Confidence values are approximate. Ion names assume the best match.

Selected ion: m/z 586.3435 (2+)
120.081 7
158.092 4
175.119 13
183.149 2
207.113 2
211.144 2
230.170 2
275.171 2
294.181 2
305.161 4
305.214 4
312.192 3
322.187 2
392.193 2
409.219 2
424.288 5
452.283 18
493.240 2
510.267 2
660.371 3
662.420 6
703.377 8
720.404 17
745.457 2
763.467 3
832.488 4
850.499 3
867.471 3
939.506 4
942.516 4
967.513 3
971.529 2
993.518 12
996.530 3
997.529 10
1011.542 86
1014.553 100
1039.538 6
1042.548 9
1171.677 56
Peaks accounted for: 175.12 [y1 +R] | 322.19 [y2 +F] | 409.22 [y3 +S] | 510.27 [y4 +T] | 720.40 [y6 +PL] | 452.28 [b1 +(tmtpro)-F] | 662.42 [b3 +PL] | 763.47 [b4 +T] | 850.50 [b5 +S] | 158.09 [y1-NH3] | 305.16 [y2-NH3] | 392.19 [y3-NH3] | 493.24 [y4-NH3] | 703.38 [y6-NH3] | 745.46 [b4-H2O] | 832.49 [b5-H2O] | 424.29 [a1] | 1171.68 [precursor] | 294.18 [int PLT-H2O] | 312.19 [int PLT] | 120.08 [immonium F] | 305.21 [whole tag]
Peptide candidates:
* (tmtpro)-FPLTSFR: 99%
Modifications: a TMTpro tag on the N-terminus
Molecular formula: C50[13C]7H87N11[15N]2O13
Matched intensity: 40%
Backbone bonds with an ion: 5 of 6
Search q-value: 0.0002
Species: Rattus norvegicus
Precursor neutral mass: 1170.672 Da
Order not fixed by the main ion series: P2-L3

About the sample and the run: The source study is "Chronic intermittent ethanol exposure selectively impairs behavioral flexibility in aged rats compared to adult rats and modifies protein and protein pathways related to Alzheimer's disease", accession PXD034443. Species of origin: Rattus norvegicus. The protease used was trypsin. Mass spectrometer: Q Exactive HF.